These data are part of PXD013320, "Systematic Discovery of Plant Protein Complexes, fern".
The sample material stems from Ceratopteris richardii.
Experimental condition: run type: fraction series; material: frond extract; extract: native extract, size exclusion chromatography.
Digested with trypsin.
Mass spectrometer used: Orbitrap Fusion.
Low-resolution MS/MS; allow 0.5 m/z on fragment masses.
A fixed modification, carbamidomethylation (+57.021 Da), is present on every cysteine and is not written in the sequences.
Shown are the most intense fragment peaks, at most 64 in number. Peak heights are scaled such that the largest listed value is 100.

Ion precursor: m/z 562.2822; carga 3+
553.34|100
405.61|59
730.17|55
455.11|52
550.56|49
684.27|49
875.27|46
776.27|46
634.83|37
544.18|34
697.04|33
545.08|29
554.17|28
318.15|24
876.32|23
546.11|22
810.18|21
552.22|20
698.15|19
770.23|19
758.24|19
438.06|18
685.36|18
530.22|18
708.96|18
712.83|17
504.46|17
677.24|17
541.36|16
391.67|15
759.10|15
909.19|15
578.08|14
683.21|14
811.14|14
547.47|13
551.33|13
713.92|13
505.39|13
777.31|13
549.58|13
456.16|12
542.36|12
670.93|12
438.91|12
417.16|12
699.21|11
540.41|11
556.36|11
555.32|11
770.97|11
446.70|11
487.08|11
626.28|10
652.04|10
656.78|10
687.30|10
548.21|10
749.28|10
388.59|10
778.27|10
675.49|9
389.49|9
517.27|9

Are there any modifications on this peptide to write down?
Yes, the peptide is modified: oxidation on M10.

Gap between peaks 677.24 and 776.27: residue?
For a gap of 99.03, the match is valine (V), with residue mass 99.07.

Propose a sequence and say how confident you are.
* DHTDNNIVVM[Oxidation]LVGNK - 0.99

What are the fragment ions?
  405.61 b7++
  455.11 b8++
  684.27 b12++
  875.27 y8
  776.27 y7
  634.83 b11++
  697.04 b6
  318.15 y3
  876.32 y8 isotope
  810.18 b7
  698.15 b6 isotope
  438.06 y8++
  530.22 y5
  712.83 b13++
  677.24 y6
  909.19 b8
  578.08 b10++
  811.14 b7 isotope
  777.31 y7 isotope
  417.16 y4
  388.59 y7++

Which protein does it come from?
Uncharacterized protein (KP509_34G031100, A0A8T2QJV1), residues 112 to 126; it is shared, with other genes numbering 2.